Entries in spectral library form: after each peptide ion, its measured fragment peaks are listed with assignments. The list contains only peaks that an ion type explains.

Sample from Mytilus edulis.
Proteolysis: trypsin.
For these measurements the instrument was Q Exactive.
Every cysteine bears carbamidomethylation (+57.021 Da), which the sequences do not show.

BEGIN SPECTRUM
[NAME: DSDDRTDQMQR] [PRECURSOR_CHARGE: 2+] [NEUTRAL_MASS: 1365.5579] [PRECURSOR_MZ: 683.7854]
Ion m/z,RelativeIntensity,ion
525.241,9999,y8 2+
175.119,5045,y1
626.273,4990,y10 2+
562.273,4494,y4
467.729,3814,y7 2+
805.294,3187,b7
675.273,2676,p-NH3 2+
778.349,2314,y6
286.151,1135,y2-NH3
677.302,1122,y5
674.774,1023,p-H2O 2+
690.268,754,b6
1064.387,751,b9
101.071,721,imm Q
933.351,669,b8
459.219,621,y7-NH3 2+
1192.450,607,b10
112.087,543,imm R-NH3
516.234,524,y8-H2O 2+
488.206,519,internal DDRT
104.053,457,imm M
END SPECTRUM
Confidence: confident

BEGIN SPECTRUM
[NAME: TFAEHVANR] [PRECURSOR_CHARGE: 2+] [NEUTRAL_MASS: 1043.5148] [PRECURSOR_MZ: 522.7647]
Ion m/z,RelativeIntensity,ion
221.128,9999,a2
796.404,5629,y7
596.325,4633,y5
459.267,4006,y4
249.122,3423,b2
298.666,3029,y5 2+
360.198,3022,y3
175.119,2956,y1
110.071,2854,imm H
725.366,2695,y6
120.081,2539,imm F
398.706,1791,y7 2+
84.045,1595,imm E-H2O
74.060,1452,a1
472.241,964,y8 2+
338.145,842,internal AEH
237.134,835,internal HV
320.161,828,b3
363.187,773,y6 2+
354.182,682,y6-H2O 2+
267.108,682,internal EH
158.092,620,y1-NH3
112.087,596,imm R-NH3
249.098,594,internal EH-H2O
586.261,500,b5
779.376,499,y7-NH3
579.299,498,y5-NH3
102.055,491,imm E
289.161,483,y2
272.134,482,y2-NH3
558.265,477,a5
209.139,457,internal HV-CO
707.355,431,y6-H2O
437.212,403,internal AEHV
END SPECTRUM
Confidence: confident

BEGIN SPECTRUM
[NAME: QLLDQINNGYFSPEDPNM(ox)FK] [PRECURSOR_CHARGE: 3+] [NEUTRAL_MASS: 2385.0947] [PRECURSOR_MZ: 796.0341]
Ion m/z,RelativeIntensity,ion
652.306,9999,y5
588.312,8476,y5-CH4SO
993.439,7070,y8
929.435,5146,y8-CH4SO
979.479,4277,b9-NH3
1016.470,2978,y9-CH4SO
1227.527,2727,y10
1080.467,2627,y9
996.508,2337,b9
214.155,1510,a2
598.322,1465,b5
978.491,1463,b9-H2O
1159.574,1380,b10
1163.534,1346,y10-CH4SO
357.174,1327,internal LDQ
242.150,1176,b2
342.128,1155,internal PED
497.221,1146,y8 2+
581.294,1116,b5-NH3
452.247,1110,b4-H2O
825.431,1064,b7
767.334,1043,y6
711.390,1016,b6
580.312,974,b5-H2O
896.389,959,y7
470.258,928,b4
453.233,925,b4-NH3
441.216,827,y3
END SPECTRUM
Confidence: fairly confident